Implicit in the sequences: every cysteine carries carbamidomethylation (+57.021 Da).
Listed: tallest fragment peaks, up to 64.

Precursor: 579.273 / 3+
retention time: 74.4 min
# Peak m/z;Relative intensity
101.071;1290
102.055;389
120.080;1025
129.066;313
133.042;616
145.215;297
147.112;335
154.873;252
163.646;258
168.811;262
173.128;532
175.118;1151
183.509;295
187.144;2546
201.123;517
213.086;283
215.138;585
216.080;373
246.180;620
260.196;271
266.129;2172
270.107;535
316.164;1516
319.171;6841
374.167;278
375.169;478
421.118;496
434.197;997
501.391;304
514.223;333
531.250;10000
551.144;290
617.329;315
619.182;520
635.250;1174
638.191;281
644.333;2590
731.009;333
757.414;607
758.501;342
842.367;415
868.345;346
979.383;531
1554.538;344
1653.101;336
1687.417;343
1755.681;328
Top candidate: TLCMESEQILPDGSR - confident
Modified residues: only the fixed ones
Chemical formula: C70H118N20O27S2
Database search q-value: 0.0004
From protein: Maltase-glucoamylase (MGAM, A0A3Q2LDB5)
Precursor neutral mass: 1734.797 Da
Order not shown by the fragments: T1-L2, M4-E5, S6-Q8, G13-S14
Fragment annotation: y1+ +R at 175.118; y3+ +GS at 319.171; y4+ +D at 434.197; y5+ +P at 531.250; y5++ at 266.129; y6+ +L at 644.333; y7+ +I at 757.414; b2+ +TL at 215.138; b3+ +C at 375.169; b5+ +ME at 635.250; b8+ +SEQ at 979.383; y5-NH3+ at 514.223; a2+ at 187.144; int PD at 213.086; int PDG at 270.107; int CME at 421.118; Q immonium at 101.071; E immonium at 102.055; C(cam) immonium at 133.042

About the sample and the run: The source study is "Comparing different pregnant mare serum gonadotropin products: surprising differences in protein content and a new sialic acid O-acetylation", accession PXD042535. Organism(s): Equus caballus. The sample: material: pregnant mare serum gonadotropin product; product: company D. Digestion was done with trypsin. Instrument | Q Exactive.